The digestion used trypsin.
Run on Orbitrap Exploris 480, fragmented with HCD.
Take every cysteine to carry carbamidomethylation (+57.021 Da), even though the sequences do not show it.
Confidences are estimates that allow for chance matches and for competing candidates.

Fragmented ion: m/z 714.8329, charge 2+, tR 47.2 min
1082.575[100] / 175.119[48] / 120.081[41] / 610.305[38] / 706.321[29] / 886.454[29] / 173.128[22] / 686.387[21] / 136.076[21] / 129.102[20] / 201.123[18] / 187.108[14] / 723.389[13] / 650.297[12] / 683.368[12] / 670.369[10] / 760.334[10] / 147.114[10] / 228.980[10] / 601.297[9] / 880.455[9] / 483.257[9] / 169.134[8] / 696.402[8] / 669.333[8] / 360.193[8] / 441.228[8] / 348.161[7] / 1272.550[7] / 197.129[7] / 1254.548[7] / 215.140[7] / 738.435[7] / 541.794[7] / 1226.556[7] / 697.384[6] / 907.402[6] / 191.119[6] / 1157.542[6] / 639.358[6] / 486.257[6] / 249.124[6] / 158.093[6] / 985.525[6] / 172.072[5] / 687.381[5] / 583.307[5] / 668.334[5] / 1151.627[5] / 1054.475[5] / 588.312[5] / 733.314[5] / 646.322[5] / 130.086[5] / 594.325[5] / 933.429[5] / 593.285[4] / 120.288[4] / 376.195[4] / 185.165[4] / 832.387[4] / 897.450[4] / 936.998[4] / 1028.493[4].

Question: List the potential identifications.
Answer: RDEMVEFFAER (prob. 99%)

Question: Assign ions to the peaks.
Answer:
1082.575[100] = ? / 175.119[48] = y1 / 120.081[41] = imm(F) / 610.305[38] = ? / 706.321[29] = parent-NH3++ / 886.454[29] = ? / 173.128[22] = ? / 686.387[21] = ? / 136.076[21] = ? / 129.102[20] = ? / 201.123[18] = ? / 187.108[14] = ? / 723.389[13] = ? / 650.297[12] = ? / 683.368[12] = ? / 670.369[10] = ? / 760.334[10] = b6 / 147.114[10] = ? / 228.980[10] = ? / 601.297[9] = ? / 880.455[9] = ? / 483.257[9] = ? / 169.134[8] = ? / 696.402[8] = ? / 669.333[8] = y5 / 360.193[8] = ? / 441.228[8] = ? / 348.161[7] = ? / 1272.550[7] = y10 / 197.129[7] = ? / 1254.548[7] = b10 / 215.140[7] = ? / 738.435[7] = ? / 541.794[7] = ? / 1226.556[7] = a10 / 697.384[6] = ? / 907.402[6] = b7 / 191.119[6] = ? / 1157.542[6] = y9 / 639.358[6] = ? / 486.257[6] = ? / 249.124[6] = ? / 158.093[6] = y1-NH3 / 985.525[6] = ? / 172.072[5] = ? / 687.381[5] = ? / 583.307[5] = ? / 668.334[5] = ? / 1151.627[5] = ? / 1054.475[5] = b8 / 588.312[5] = ? / 733.314[5] = ? / 646.322[5] = ? / 130.086[5] = ? / 594.325[5] = ? / 933.429[5] = ? / 593.285[4] = ? / 120.288[4] = ? / 376.195[4] = ? / 185.165[4] = ? / 832.387[4] = ? / 897.450[4] = y7 / 936.998[4] = ? / 1028.493[4] = y8.

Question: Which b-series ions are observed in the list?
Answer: b6, b7, b8 and b10.

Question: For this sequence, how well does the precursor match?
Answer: The computed m/z is 714.8325; the error is therefore +0.6 ppm.